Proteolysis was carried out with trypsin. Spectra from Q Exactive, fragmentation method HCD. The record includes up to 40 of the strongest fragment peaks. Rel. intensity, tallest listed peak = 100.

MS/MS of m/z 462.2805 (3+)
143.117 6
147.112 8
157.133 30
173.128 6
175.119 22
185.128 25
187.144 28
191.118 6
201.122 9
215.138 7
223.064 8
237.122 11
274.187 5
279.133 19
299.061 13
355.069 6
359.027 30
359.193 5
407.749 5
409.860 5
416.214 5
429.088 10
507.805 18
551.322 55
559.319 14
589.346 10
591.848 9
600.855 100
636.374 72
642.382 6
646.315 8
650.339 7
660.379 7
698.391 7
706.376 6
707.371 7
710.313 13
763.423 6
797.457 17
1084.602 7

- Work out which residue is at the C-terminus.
  That is arginine (R).

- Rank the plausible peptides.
  LAVSSIVRPSSIR - secure, 99%

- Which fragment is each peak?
  157.133: a2, 173.128: int. SI-CO, 175.119: y1, 185.128: b2, 201.122: int. SI, 407.749: y7^2, 507.805: y9^2, 551.322: y10^2, 559.319: y5, 591.848: y11-H2O^2, 600.855: y11^2, 636.374: y12^2, 698.391: y6-NH3, 797.457: y7-NH3, 1084.602: y10-NH3

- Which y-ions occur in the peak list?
  y1, y5, y7, y9, y10, y11 and y12.

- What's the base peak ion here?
  The identity of the m/z 600.855 peak is y11^2: the last 11 residues (VSSIVRPSSIR), charge 2+.

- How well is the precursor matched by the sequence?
  The deviation from the calculated m/z of 462.2805 is -0.1 ppm.

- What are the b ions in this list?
  b2.